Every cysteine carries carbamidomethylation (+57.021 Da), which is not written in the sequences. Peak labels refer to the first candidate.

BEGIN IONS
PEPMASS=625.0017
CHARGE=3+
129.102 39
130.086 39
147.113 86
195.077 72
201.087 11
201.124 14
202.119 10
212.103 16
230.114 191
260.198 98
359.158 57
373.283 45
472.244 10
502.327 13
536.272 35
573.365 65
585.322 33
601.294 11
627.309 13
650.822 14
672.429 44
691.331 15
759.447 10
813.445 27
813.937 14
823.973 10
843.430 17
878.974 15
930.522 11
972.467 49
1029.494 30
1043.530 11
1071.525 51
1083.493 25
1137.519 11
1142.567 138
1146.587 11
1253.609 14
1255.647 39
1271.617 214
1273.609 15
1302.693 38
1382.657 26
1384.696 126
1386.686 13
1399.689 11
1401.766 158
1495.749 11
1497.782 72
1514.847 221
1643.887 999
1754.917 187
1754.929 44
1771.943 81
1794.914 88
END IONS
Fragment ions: y1-H2O = 129.102 | y1-NH3 = 130.086 | y1 = 147.113 | internal-AE = 201.087 | a2 = 202.119 | b2-H2O = 212.103 | b2 = 230.114 | y2 = 260.198 | b3 = 359.158 | y3 = 373.283 | b4 = 472.244 | y4 = 502.327 | y5 = 573.365 | b10++ = 601.294 | b11++ = 650.822 | y6 = 672.429 | y14-H2O++ = 813.445 | y14-NH3++ = 813.937 | y8 = 930.522 | y10 = 1146.587 | y11 = 1302.693 | y12 = 1401.766 | y13 = 1514.847 | y14 = 1643.887 | y15-NH3 = 1754.917 | y15 = 1771.943
Candidates, best first: {"TQEIVRSEEEVAEIIK": "99%"}
Formula: C80H137N21O30
Monoisotopic mass: 1871.9840 Da
Backbone bonds with an ion: 13 of 15
Protein match: Uncharacterized protein LOC113505199 isoform X1 (LOC113505199, A0A7E5WTH6)
Residues: 1498-1513
Neutral mass: 1871.983 Da
Stretches of unproven order: S7-E8

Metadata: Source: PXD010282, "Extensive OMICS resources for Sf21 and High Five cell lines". Organisms in this study: Spodoptera frugiperda and Trichoplusia ni. Recorded for this sample: strain: High Five; material: cells; extract: tryptic peptides, high pH reversed-phase prefractionated; method: MaxQuant Andromeda peak list, HCD FTMS. Proteins were proteolysed with trypsin. Where isotope peaks gave a fragment's charge, it was converted to its singly charged m/z.